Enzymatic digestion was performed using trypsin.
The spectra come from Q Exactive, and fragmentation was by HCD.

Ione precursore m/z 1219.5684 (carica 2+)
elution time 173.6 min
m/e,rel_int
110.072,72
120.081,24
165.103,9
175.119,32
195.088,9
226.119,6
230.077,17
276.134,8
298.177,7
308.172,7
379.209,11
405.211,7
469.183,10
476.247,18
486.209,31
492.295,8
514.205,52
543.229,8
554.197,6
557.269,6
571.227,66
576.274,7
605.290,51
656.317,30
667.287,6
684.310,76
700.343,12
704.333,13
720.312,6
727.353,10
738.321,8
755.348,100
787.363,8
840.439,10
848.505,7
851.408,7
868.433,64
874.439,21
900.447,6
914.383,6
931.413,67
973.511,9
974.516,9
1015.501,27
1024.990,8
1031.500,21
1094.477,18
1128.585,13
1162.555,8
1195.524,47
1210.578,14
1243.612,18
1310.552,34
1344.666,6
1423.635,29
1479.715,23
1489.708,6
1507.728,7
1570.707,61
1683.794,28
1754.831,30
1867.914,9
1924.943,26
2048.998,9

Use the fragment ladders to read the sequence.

The precursor has m/z 1219.5684 and charge 2+, which gives a neutral mass of 2437.122 Da.

y series, read from the C-terminus, beginning at water plus a proton (19.018):
y1 175.119: +156.101 = R
y3 405.211: +230.092 = maybe E + T, or M + V; order not shown
y4 476.247: +71.036 = A
y5 605.290: +129.043 = E
y6 720.312: +115.022 = D
y8 931.413: +211.101 = maybe N + P; order not shown
y9 1094.477: +163.064 = Y
y10 1195.524: +101.047 = T
y11 1310.552: +115.028 = D
y12 1423.635: +113.083 = L/I
y13 1570.707: +147.072 = F
y14 1683.794: +113.087 = L/I
y15 1754.831: +71.037 = A
y16 1867.914: +113.083 = L/I
y17 1924.943: +57.029 = G
Between the last y ion and the whole peptide (MH+): 513.19 = a gap, not read here

b series, reading in from the N-terminus, initial value a proton (1.007):
b2 230.077: +229.070 = maybe D + N; order not shown
b4 514.205: +284.128 = maybe F + H; order not shown
b5 571.227: +57.022 = G
b6 684.310: +113.083 = L/I
b7 755.348: +71.038 = A
b8 868.433: +113.085 = L/I
b9 1015.501: +147.068 = F
b10 1128.585: +113.084 = L/I
b11 1243.612: +115.027 = D
b12 1344.666: +101.054 = T
b13 1507.728: +163.062 = Y

That gives <229.070><284.128>GLALFLDTY<211.101>DEA<230.092>R; these steps do not settle the rest. Mass does not tell L from I, so L stands for either.

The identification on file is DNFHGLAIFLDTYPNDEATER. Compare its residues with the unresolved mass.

DN accounts for the 229.070 gap (calc. 229.070).
FH accounts for the 284.128 gap (calc. 284.127).
PN accounts for the 211.101 gap (calc. 211.096).
TE accounts for the 230.092 gap (calc. 230.090).
Whole peptide: calculated 2437.119 Da, measured 2437.122.

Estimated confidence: very strong, 99%
Assignments: 110.072 H immonium | 120.081 F immonium | 175.119 y1 | 195.088 int. HG | 230.077 b2 | 308.172 int. HGL | 379.209 int. HGLA | 405.211 y3 | 476.247 y4 | 486.209 a4 | 514.205 b4 | 543.229 a5 | 554.197 b5-NH3 | 571.227 b5 | 605.290 y5 | 656.317 a6 | 667.287 b6-NH3 | 684.310 b6 | 720.312 y6 | 727.353 a7 | 738.321 b7-NH3 | 755.348 b7 | 840.439 a8 | 851.408 b8-NH3 | 868.433 b8 | 914.383 y8-NH3 | 931.413 y8 | 1015.501 b9 | 1031.500 y18++ | 1094.477 y9 | 1128.585 b10 | 1195.524 y10 | 1243.612 b11 | 1310.552 y11 | 1344.666 b12 | 1423.635 y12 | 1489.708 b13-H2O | 1507.728 b13 | 1570.707 y13 | 1683.794 y14 | 1754.831 y15 | 1867.914 y16 | 1924.943 y17